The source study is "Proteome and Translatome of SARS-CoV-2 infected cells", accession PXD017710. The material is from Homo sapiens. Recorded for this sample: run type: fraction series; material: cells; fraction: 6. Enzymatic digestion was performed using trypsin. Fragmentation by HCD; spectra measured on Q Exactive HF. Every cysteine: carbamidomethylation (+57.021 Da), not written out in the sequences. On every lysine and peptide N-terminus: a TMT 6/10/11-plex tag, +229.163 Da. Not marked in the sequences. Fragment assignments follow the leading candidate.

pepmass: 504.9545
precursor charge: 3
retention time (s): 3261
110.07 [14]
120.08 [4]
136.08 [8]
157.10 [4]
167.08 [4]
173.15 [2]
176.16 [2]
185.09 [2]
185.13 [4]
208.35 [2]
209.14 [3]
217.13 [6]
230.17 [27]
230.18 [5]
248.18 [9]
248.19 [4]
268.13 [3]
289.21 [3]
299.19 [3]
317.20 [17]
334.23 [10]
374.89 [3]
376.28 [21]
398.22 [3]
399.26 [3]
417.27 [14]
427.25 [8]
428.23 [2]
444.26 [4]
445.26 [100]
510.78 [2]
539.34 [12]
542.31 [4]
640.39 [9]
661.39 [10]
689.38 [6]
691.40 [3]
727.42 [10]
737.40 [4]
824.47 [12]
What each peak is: {"y1 +K": 376.28, "y2 +Y": 539.34, "y3 +T": 640.39, "y4 +S": 727.42, "y5 +P": 824.47, "b1 +S": 317.20, "b2 +Q": 445.26, "b3 +P": 542.31, "b4 +F": 689.38, "b2-H2O": 427.25, "b2-NH3": 428.23, "a1": 289.21, "a2": 417.27, "a4": 661.39, "int. PS-CO": 157.10, "int. PS-H2O": 167.08, "int. PS": 185.09, "immonium F": 120.08, "immonium Y": 136.08, "tag ion": 230.17}
Call: SQPFPSTYK [0.99]
Elemental formula: C65[13C]8H111N13[15N]2O19
Mass error: +1.8 ppm
Matched intensity: 76%
Cleavages seen: 8 of 8
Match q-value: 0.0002
Measured neutral mass: 1511.842 Da
Stretches of unproven order: none